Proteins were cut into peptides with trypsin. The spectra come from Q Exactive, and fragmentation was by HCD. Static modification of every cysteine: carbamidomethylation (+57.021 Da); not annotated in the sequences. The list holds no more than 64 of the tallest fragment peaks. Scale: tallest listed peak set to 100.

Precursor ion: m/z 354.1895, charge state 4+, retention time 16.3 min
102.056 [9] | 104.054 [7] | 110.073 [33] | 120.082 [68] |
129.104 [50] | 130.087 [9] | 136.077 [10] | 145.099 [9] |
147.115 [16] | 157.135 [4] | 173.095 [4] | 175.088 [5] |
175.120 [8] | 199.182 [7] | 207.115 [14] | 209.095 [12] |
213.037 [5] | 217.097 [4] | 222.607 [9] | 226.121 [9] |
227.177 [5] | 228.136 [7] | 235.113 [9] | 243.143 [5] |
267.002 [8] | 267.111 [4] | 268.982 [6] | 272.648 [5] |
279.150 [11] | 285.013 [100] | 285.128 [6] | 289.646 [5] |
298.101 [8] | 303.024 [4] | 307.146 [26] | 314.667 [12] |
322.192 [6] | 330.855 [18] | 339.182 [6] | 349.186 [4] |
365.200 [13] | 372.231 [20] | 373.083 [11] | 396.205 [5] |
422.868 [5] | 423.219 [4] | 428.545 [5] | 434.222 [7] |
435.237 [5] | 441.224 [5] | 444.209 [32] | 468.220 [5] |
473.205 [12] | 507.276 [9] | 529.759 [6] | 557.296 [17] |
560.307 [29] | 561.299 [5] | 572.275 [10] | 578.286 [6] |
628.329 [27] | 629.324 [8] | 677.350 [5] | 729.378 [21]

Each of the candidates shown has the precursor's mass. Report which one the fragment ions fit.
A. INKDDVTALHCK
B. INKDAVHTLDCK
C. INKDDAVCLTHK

Candidate A.

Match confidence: 99%
Annotated peaks:
m/z 110.073: Imm-H
m/z 129.104: y1-H2O
m/z 130.087: y1-NH3
m/z 147.115: y1
m/z 222.607: y3++
m/z 228.136: b2
m/z 279.150: y4++
m/z 307.146: y2
m/z 314.667: y5++
m/z 322.192: internal-ALH
m/z 396.205: y10+++
m/z 434.222: y11+++
m/z 444.209: y3
m/z 473.205: internal-NKDD
m/z 529.759: y9++
m/z 557.296: y4
m/z 628.329: y5
m/z 729.378: y6